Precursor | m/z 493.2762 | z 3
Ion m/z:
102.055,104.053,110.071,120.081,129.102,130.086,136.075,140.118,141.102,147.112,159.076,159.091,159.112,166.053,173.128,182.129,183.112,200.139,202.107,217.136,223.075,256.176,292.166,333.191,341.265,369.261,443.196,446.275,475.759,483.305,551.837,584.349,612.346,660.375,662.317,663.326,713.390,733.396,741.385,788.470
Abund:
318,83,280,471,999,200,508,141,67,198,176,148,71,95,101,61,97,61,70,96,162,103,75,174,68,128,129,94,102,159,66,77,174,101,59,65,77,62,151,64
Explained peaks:
147.112,y1+ +K
333.191,y2+ +W
446.275,y3+ +I
256.176,b2+ +RV
369.261,b3+ +I
483.305,b4+ +N
612.346,b5+ +E
741.385,b6+ +E
129.102,y1-H2O+
130.086,y1-NH3+
120.081,b2-NH3++
341.265,a3+
584.349,a5+
713.390,a6+
292.166,int YK
102.055,Imm-E
136.075,Imm-Y
159.091,Imm-W
Candidate: RVINEEYKIWK, secure, 99%
Mods: none
Error: -1.4 ppm
Explained intensity: 65%
Bonds covered: 8 of 10
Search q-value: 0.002
Order not fixed by the main ion series: R1-V2, Y7-K8

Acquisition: The sample is from Homo sapiens. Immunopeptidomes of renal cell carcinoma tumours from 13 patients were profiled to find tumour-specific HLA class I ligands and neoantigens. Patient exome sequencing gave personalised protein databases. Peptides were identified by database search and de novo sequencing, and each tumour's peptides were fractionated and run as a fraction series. Sample conditions: material: kidney tumour tissue; clinical group: renal cell carcinoma; extract: HLA class I immunopeptides (W6/32 immunoprecipitation); fraction: 3. The peptides were not produced by a protease digestion step. The instrument in this experiment was Q Exactive HF.